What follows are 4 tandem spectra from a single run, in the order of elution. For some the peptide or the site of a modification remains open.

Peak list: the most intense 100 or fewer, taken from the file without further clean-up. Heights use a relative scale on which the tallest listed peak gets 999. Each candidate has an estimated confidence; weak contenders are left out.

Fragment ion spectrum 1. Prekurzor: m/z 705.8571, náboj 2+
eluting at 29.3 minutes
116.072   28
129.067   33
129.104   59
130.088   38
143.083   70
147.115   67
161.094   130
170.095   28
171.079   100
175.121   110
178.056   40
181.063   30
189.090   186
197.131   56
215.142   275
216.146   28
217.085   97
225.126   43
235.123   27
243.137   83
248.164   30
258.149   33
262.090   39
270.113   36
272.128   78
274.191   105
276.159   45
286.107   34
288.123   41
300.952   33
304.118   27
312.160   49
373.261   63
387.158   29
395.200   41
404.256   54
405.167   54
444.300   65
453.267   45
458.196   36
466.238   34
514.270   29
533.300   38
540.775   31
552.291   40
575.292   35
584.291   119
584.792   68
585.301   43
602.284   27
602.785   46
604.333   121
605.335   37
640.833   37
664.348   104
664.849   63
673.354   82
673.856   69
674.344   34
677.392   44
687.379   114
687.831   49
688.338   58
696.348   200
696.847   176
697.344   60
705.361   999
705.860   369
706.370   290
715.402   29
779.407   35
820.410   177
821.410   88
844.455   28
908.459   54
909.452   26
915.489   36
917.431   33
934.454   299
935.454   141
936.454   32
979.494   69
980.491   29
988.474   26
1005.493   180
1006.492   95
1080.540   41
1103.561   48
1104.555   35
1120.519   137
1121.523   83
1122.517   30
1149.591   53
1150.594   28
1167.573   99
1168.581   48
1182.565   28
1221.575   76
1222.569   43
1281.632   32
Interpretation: ELSTAEM[+15.9949]VEKEK via the M+1 peak
Assignment confidence: 99%
Other contenders: none
Bonds covered: 10 of 11; Organism: Carnobacterium divergens
Ions assigned:
129.10 y1-H2O
130.09 y1-NH3
147.12 y1
215.14 a2
216.15 a2 13C
225.13 b2-H2O
243.14 b2
258.15 y2-H2O
276.16 y2
312.16 b3-H2O
404.26 y3
533.30 y4
540.78 y9^2+
552.29 y10-CH4SO^2+
584.29 y10^2+
584.79 y10^2+ 13C
640.83 y11^2+
673.35 precursor-CH4SO^2+
673.86 precursor-CH4SO^2+ 13C
696.35 precursor-H2O^2+
696.85 precursor-H2O^2+ 13C
697.34 precursor-H2O^2+ 13C2
779.41 y6
844.46 y7-CH4SO
908.46 y7
915.49 y8-CH4SO
979.49 y8
980.49 y8 13C
1080.54 y9
1167.57 y10
1168.58 y10 13C

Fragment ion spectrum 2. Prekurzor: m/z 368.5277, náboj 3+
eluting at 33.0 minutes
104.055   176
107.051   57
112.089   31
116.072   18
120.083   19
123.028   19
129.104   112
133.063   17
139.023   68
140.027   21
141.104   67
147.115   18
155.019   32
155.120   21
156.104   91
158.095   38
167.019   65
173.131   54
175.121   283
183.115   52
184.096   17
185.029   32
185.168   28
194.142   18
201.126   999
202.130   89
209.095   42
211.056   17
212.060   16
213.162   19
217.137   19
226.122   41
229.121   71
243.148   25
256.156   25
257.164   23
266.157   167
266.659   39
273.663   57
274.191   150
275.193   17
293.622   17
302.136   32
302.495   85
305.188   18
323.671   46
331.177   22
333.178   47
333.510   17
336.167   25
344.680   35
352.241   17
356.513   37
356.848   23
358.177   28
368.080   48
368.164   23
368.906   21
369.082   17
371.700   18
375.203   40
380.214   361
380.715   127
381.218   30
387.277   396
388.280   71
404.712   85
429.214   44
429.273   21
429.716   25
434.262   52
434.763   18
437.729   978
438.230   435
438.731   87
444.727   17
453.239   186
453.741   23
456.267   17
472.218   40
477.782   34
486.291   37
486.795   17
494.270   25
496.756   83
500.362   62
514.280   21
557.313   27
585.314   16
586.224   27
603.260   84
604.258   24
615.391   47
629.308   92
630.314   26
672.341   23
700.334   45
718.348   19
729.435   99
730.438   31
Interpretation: DIDLDRAER via the M+1 peak
Assignment confidence: 99%
Other contenders: none
Bonds covered: 7 of 8; Organism: Carnobacterium divergens
Ions assigned:
112.09 imm R-NH3
158.10 y1-NH3
175.12 y1
201.13 a2
202.13 a2 13C
229.12 b2
266.16 y4^2+
266.66 y4^2+ 13C
323.67 y5^2+
358.18 y3-NH3
371.70 y6-NH3^2+
375.20 y3
380.21 y6^2+
380.72 y6^2+ 13C
381.22 y6^2+ 13C2
429.21 y7-NH3^2+
429.72 y7-NH3^2+ 13C
437.73 y7^2+
438.23 y7^2+ 13C
438.73 y7^2+ 13C2
472.22 int DRAE
494.27 y8^2+
514.28 y4-NH3
629.31 y5-NH3
630.31 y5-NH3 13C

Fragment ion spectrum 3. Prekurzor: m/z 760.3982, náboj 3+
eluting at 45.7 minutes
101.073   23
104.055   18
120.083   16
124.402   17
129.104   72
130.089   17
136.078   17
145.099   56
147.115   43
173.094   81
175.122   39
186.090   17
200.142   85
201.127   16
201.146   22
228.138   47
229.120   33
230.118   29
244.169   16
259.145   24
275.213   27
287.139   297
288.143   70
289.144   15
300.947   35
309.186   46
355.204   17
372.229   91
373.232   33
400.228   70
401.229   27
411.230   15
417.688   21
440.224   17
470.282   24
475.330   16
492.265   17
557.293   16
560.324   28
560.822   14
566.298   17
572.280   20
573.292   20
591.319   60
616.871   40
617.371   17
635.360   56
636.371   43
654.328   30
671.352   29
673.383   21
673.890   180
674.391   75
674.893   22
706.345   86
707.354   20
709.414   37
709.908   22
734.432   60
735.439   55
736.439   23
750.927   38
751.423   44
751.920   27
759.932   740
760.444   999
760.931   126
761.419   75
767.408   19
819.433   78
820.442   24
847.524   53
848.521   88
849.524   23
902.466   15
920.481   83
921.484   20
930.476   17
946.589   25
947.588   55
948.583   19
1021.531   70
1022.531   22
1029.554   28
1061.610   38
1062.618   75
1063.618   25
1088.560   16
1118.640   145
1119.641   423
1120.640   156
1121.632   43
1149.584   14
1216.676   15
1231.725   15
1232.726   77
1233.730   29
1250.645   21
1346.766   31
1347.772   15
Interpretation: IDMSLKGQGVTQTTLDTTVDR
Assignment confidence: 99%
Other contenders: none
Bonds covered: 10 of 20; Organism: Carnobacterium divergens
Ions assigned:
101.07 imm Q
104.06 imm M
175.12 y1
201.13 a2
229.12 b2
557.29 b11-NH3^2+
566.30 y10-H2O^2+
591.32 y5
671.35 b6-NH3
706.35 y6
707.35 y6 13C
819.43 y7
820.44 y7 13C
902.47 y8-H2O
920.48 y8
921.48 y8 13C
930.48 b9
1021.53 y9
1022.53 y9 13C
1029.55 b10
1149.58 y10
1250.65 y11

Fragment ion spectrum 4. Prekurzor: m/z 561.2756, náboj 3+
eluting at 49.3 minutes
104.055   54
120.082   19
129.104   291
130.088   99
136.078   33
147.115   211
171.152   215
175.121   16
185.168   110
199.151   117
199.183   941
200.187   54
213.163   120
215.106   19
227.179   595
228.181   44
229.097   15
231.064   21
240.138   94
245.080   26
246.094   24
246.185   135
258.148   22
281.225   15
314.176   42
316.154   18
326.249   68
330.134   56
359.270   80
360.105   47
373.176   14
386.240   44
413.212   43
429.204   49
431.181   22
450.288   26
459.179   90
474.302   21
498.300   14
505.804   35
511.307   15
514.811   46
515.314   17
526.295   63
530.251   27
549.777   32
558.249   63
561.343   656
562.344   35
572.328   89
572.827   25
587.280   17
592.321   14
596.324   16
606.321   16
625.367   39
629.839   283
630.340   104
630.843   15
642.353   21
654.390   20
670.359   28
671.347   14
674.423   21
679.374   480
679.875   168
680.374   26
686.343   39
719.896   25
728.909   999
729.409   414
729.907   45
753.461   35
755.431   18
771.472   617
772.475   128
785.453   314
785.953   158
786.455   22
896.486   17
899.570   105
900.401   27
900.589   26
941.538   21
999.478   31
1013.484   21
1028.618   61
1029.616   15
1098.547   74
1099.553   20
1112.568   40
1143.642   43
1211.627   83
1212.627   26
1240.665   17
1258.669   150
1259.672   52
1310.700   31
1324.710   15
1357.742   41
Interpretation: MNNMSYSVLMH[+57.0215]GLK
Assignment confidence: 35%
Other contenders: none
Ions assigned:
104.06 imm M
129.10 y1-H2O
130.09 y1-NH3
136.08 imm Y
147.12 y1
246.09 b2
511.31 y4
596.32 y10^2+
642.35 y5
755.43 y6
941.54 y8

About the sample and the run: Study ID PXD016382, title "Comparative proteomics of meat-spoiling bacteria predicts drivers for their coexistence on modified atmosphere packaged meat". Recorded for this sample: material: bacterial cells; medium: meat simulation medium; time: exponential growth phase. Enzyme used for proteolysis: trypsin. Fragmentation was carried out by HCD, with Q Exactive HF-X as the instrument.